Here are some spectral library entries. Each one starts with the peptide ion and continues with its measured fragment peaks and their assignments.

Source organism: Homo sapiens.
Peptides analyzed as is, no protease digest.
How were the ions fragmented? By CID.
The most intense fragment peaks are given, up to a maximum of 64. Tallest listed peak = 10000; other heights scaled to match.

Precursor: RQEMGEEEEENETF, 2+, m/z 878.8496
796.315 = 10000 (b13++)
787.307 = 5488 (b13-H2O++)
745.791 = 4622 (b12++)
860.505 = 4297
861.350 = 3792
782.342 = 3452
697.306 = 3350
1490.568 = 3254 (b12)
1247.482 = 2881 (b10)
698.298 = 2820
787.789 = 2791 (b13-NH3++)
1118.434 = 2778 (b9)
869.838 = 2659 (p-H2O++)
861.824 = 2573
672.276 = 2507
860.362 = 2361 (b7)
545.247 = 2275 (b4)
731.304 = 2195 (b6)
989.397 = 2194 (b8)
780.347 = 2153
860.831 = 1829
768.294 = 1804 (y6)
1708.521 = 1543
1028.264 = 1443
1212.194 = 1440
1212.446 = 1340 (y10)
1605.132 = 1337
804.495 = 1278
858.391 = 1262
775.429 = 1245
1170.245 = 1237
1181.467 = 1236
693.325 = 1232
1017.400 = 1215
1361.546 = 1213 (b11)
661.209 = 1208
1224.789 = 1208
888.407 = 1171
1521.746 = 1166
1519.404 = 1154
1264.200 = 1154
1538.993 = 1135
560.620 = 1132
675.887 = 1122
620.393 = 1067
237.622 = 1056
623.365 = 1056
303.064 = 986
354.039 = 972
353.732 = 943
523.492 = 903
Conf.: 99%

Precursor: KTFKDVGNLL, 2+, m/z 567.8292
559.325 = 10000 (p-NH3++)
558.830 = 9023 (p-H2O++)
493.769 = 8062 (b9-NH3++)
488.284 = 7578 (b4-NH3)
502.282 = 7515 (b9++)
1006.557 = 4912 (y9)
559.814 = 2954
479.776 = 2839
493.279 = 2673 (b9-H2O++)
890.469 = 2646 (b8)
905.503 = 2561 (y8)
873.449 = 2500 (b8-NH3)
427.301 = 2467
719.402 = 2321 (b6)
484.762 = 2174
511.288 = 1947
549.420 = 1716
550.311 = 1714
545.326 = 1644
558.290 = 1636
437.225 = 1538 (b8-NH3++)
758.433 = 1401 (y7)
620.339 = 1285 (b5)
377.217 = 1093 (b3)
718.372 = 1071
245.183 = 1053 (y2)
544.821 = 1028
776.424 = 990 (b7)
520.827 = 917
908.516 = 915
409.186 = 876
505.314 = 793 (b4)
357.211 = 709
549.818 = 708
774.419 = 684
445.743 = 683 (b8++)
452.748 = 654
402.840 = 645
500.253 = 640
444.233 = 614
340.807 = 602
246.671 = 596
364.310 = 595
423.727 = 590
167.043 = 577
241.454 = 574
191.295 = 541
250.154 = 538
161.778 = 529
234.093 = 520
Conf.: 99%

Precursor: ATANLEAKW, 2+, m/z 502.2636
799.429 = 10000 (b8)
493.257 = 7065 (p-H2O++)
375.673 = 5166
459.725 = 4229
205.093 = 4143 (y1)
533.273 = 3823 (y4)
320.139 = 3777
333.192 = 3513 (y2)
188.065 = 3184
831.432 = 3088 (y7)
484.745 = 2822
471.255 = 2747 (b5)
671.342 = 2622 (b7)
654.308 = 2496 (b7-NH3)
404.226 = 2197 (y3)
264.602 = 2052
646.350 = 1824 (y5)
760.385 = 1818 (y6)
416.217 = 1503 (y7++)
454.225 = 1492 (b5-NH3)
417.198 = 1357
494.246 = 1284
583.270 = 1277 (b6-NH3)
467.245 = 1094
600.294 = 1053 (b6)
453.236 = 1038 (b5-H2O)
128.027 = 951
479.265 = 944
417.258 = 880
582.284 = 858 (b6-H2O)
207.876 = 834
840.451 = 822
188.081 = 815
368.757 = 739
226.116 = 725 (b3-H2O)
466.740 = 717 (y8++)
431.206 = 684
358.173 = 679 (b4)
239.601 = 649
314.135 = 636
328.824 = 626
339.652 = 619
563.518 = 614
412.506 = 612
405.235 = 608
409.623 = 594
231.717 = 589
406.515 = 588
266.177 = 582
205.390 = 581
168.187 = 575
351.359 = 575
155.050 = 564
147.718 = 555
158.671 = 546
231.736 = 545
326.637 = 543
279.203 = 542
145.030 = 526
127.727 = 525
Conf.: 99%

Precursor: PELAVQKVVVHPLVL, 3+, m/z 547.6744
503.976 = 10000
755.462 = 5132 (b14++)
471.288 = 4546
470.954 = 4241
705.924 = 3921 (b13++)
600.855 = 3818 (b11++)
461.958 = 3755
461.621 = 3650
494.643 = 2681
707.957 = 2224 (y13++)
441.306 = 1744 (y4)
505.255 = 1591
433.258 = 1504 (b8++)
506.277 = 1194
411.224 = 1064 (b4)
677.436 = 994 (y6)
1003.015 = 965
593.336 = 936
310.209 = 916
1212.880 = 830
403.963 = 764
1646.495 = 759
776.502 = 754 (y7)
777.492 = 743
1117.258 = 735
238.070 = 724
436.783 = 712
219.864 = 711
578.347 = 681
692.296 = 670
538.331 = 668
1275.345 = 649
344.443 = 629
434.729 = 626
607.725 = 617
434.676 = 598
624.713 = 576
170.536 = 558
268.955 = 557
293.733 = 554
160.081 = 540
163.368 = 536
250.806 = 532
Conf.: 99%

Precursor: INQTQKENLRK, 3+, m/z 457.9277
629.846 = 10000 (y10++)
572.825 = 6519 (y9++)
434.760 = 6445
621.334 = 3391 (y10-NH3++)
508.795 = 3296 (y8++)
427.761 = 3218
564.314 = 3081 (y9-NH3++)
435.010 = 2991
452.252 = 2764 (p-NH3+++)
635.331 = 1952
428.012 = 1797
563.820 = 1691 (y9-H2O++)
541.651 = 1665
420.235 = 1389 (y10+++)
446.578 = 1331
439.265 = 1326
446.247 = 1267
570.013 = 1069
452.767 = 1068
612.822 = 963
445.520 = 957
449.275 = 957
228.134 = 898 (b2)
430.503 = 862
445.772 = 829
612.326 = 805
579.342 = 770
423.505 = 737
555.312 = 724
448.842 = 712
449.062 = 684
498.965 = 656
620.836 = 656 (y10-H2O++)
448.265 = 624
451.920 = 609 (p-H2O+++)
439.510 = 589
265.675 = 551 (y4++)
440.905 = 529
535.977 = 525
394.243 = 513 (y6++)
521.298 = 509
578.817 = 508
449.472 = 507
452.522 = 490
541.318 = 486
434.510 = 480
449.760 = 480 (y7-NH3++)
585.352 = 477
530.344 = 467 (y4)
379.890 = 442
379.844 = 433
211.107 = 400 (b2-NH3)
365.543 = 397
520.799 = 385
565.801 = 378
423.758 = 377
439.012 = 367
499.788 = 362 (y8-H2O++)
416.299 = 361 (y3)
434.262 = 359
493.299 = 356
626.822 = 353
604.317 = 350
371.881 = 341
Conf.: 99%